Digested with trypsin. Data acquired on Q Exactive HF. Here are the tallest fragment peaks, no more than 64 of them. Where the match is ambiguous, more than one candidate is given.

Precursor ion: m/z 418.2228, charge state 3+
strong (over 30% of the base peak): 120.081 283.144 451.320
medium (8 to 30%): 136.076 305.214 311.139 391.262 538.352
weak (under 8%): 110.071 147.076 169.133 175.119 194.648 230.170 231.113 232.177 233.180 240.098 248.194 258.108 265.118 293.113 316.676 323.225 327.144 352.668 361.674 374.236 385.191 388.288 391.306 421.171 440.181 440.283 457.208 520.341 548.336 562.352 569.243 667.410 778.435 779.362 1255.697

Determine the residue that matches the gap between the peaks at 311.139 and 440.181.
The gap amounts to 129.042; the matching residue is glutamate (E) at residue mass 129.043.

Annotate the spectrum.
451.32: y1 +K[TMTpro]
538.35: y2 +S
311.14: b2 +FY
440.18: b3 +E
520.34: y2-H2O
667.41: y3-H2O
283.14: a2
240.10: internal EQ-H2O
258.11: internal EQ
265.12: internal YE-CO
293.11: internal YE
421.17: internal YEQ
120.08: imm. F
136.08: imm. Y
305.21: intact tag

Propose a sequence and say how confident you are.
FYEQFSK[TMTpro], probability 90%

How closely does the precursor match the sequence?
+0.4 ppm, based on a calculated m/z of 418.2226.

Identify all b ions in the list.
b2 and b3.